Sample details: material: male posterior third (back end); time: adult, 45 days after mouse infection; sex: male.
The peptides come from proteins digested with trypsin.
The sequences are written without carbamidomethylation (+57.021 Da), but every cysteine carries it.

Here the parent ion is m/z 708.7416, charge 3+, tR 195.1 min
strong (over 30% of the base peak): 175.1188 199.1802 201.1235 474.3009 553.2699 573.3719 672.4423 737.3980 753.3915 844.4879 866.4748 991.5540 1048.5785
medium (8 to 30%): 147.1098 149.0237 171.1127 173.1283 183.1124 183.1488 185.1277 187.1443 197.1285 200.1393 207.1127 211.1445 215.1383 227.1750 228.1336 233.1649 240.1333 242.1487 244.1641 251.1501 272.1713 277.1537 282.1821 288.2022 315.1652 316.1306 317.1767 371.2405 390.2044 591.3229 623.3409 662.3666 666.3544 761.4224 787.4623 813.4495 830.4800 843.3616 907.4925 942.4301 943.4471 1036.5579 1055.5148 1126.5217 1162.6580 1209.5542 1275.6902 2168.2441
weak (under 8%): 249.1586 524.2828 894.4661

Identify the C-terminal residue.
R (arginine).

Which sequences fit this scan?
ILPLAGQGVNLGFGDVVSLVR
Assignment confidence: 99%

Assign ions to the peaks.
y1: 175.1188
a2: 199.1802
b2: 227.1750
internal-LAG: 242.1487
internal-PLA: 282.1821
y4: 474.3009
internal-PLAGQG: 524.2828
y5: 573.3719
y6: 672.4423
y7: 787.4623
y8: 844.4879
y9: 991.5540
y10: 1048.5785
y12: 1275.6902

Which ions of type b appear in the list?
b2.

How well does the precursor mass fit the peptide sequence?
Theoretical m/z = 708.7440, thus error = -3.4 ppm.

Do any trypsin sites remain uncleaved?
Zero.